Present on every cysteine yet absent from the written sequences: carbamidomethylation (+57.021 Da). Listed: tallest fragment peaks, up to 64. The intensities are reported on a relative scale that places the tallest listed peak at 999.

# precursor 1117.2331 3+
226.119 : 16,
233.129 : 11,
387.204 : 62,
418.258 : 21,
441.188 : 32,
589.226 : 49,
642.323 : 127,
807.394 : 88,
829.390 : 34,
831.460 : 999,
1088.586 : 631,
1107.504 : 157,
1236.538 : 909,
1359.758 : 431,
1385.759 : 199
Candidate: AYGTDKVEDGAEPGPYVQIGTLGSIPSTQLASK - tentative
Peak assignments:
418.258: y(4)
642.323: int(PGPYVQ)
831.460: y(8)
1088.586: y(11)
1107.504: b(11)
1236.538: b(12)
1359.758: y(14)

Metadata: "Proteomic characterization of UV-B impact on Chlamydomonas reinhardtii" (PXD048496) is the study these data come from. Sampled organism(s): Chlamydomonas reinhardtii. Conditions of this sample: material: cells, membrane-enriched pellet; treatment: UV-B; time: 16 h; medium: High Salt Medium. The protein sample was treated with trypsin for digestion. Acquisition was done on Q Exactive HF.